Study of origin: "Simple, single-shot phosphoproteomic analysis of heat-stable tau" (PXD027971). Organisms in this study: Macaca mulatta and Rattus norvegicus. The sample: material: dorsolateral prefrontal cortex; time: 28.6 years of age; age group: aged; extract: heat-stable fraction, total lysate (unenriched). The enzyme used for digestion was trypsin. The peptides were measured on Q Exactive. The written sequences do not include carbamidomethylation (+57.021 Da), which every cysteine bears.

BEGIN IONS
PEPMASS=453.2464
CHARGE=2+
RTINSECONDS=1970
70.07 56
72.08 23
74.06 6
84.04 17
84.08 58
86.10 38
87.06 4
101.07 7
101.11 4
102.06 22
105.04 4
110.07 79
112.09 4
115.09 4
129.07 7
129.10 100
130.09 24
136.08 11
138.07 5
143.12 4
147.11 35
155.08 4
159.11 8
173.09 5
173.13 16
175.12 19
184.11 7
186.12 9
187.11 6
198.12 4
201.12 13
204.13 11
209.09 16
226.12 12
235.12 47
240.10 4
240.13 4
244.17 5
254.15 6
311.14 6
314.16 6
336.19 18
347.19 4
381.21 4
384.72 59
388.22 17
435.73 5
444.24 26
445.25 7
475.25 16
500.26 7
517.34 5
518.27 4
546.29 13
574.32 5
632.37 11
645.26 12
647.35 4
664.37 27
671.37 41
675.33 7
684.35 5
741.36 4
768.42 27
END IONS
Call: HPPVSPSGK
Match probability: 0.99
Calculated mass: 904.4767 Da
Matched intensity: 66%
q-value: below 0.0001
Observed mass: 904.478 Da
Order taken from the database: P6-S7
Peaks accounted for:
- 70.07: P immonium
- 72.08: V immonium
- 84.08: K-NH3 immonium
- 101.11: K immonium
- 110.07: H immonium
- 129.10: y1-H2O
- 130.09: y1-NH3
- 147.11: y1
- 186.12: y2-H2O
- 187.11: y2-NH3
- 204.13: y2
- 235.12: b2
- 314.16: b3-H2O
- 336.19: y7(2+)
- 381.21: internal PPVS
- 384.72: y8(2+)
- 388.22: y4
- 444.24: p-H2O(2+)
- 475.25: y5
- 500.26: b5-H2O
- 518.27: b5
- 574.32: y6
- 671.37: y7
- 684.35: b7-H2O
- 741.36: b8-H2O
- 768.42: y8